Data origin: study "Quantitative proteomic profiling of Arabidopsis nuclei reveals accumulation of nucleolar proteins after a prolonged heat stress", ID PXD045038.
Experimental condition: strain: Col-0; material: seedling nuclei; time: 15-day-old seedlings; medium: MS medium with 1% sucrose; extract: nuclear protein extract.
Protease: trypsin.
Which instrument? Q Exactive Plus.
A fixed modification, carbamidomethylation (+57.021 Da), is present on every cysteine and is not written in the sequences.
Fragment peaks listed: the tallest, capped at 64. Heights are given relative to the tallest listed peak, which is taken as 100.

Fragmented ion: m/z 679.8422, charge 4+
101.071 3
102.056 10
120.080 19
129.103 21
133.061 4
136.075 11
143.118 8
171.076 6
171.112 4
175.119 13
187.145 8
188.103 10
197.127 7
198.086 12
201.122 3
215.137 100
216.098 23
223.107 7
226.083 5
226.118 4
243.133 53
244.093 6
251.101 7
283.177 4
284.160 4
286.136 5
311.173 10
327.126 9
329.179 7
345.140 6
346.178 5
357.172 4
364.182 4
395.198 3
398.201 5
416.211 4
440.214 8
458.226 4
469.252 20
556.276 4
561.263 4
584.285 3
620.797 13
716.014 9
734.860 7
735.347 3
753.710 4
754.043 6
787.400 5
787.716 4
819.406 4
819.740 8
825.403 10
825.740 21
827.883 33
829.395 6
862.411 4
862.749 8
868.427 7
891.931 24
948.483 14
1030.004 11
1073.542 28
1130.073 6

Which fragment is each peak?
102.056 [imm. E] | 120.080 [imm. F] | 136.075 [imm. Y] | 175.119 [y1] | 188.103 [int NT-CO] | 198.086 [int NT-H2O] | 201.122 [int IS] | 215.137 [a2] | 216.098 [int NT] | 223.107 [int SY-CO] | 226.083 [int EN-H2O] | 243.133 [b2] | 244.093 [int EN] | 251.101 [int SY] | 327.126 [int ENT-H2O] | 329.179 [a3] | 345.140 [int ENT] | 357.172 [b3] | 364.182 [int ISY] | 416.211 [int NTIS] | 440.214 [b4-H2O] | 458.226 [b4] | 469.252 [y3] | 556.276 [y8 2+] | 584.285 [y4] | 620.797 [y9 2+] | 716.014 [y17 3+] | 734.860 [y11 2+] | 753.710 [y18 3+] | 754.043 [y18 3+ M+1] | 787.400 [y19 3+] | 825.403 [y20 3+] | 825.740 [y20 3+ M+1] | 827.883 [y13 2+] | 868.427 [y21 3+] | 891.931 [y14 2+] | 948.483 [y15 2+] | 1030.004 [y16 2+] | 1073.542 [y17 2+] | 1130.073 [y18 2+]

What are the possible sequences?
LENTISYIKGELDELEREDFFR
P(correct): 99%

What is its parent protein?
V-type proton ATPase subunit D (VHA-D, Q9XGM1), residues 182 to 203.